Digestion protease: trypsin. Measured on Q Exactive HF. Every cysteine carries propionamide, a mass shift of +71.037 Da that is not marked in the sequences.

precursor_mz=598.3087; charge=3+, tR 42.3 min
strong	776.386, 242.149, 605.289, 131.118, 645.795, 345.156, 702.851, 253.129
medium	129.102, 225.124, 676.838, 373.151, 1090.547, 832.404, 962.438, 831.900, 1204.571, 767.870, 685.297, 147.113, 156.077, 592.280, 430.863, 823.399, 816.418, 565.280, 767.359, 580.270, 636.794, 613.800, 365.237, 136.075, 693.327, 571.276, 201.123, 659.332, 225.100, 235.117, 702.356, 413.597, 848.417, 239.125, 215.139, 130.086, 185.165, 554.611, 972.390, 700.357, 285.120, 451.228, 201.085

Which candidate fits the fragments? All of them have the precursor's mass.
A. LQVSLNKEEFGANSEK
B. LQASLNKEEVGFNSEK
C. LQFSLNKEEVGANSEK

Option C. b and y ions matched in the spectrum: 4 for A, 3 for B and 9 for C.

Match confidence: 99%
Fragment annotation: {"y1-H2O": 129.102, "y1-NH3": 130.086, "y1": 147.113, "internal SL": 201.123, "b2-NH3": 225.124, "b2": 242.149, "y6": 605.289, "y12(2+)": 659.332, "y13(2+)": 702.851, "y14-NH3(2+)": 767.870, "y14(2+)": 776.386, "y15-NH3(2+)": 831.900, "y15-NH3(2+) M+1": 832.404, "y9": 962.438, "y10": 1090.547, "y11": 1204.571}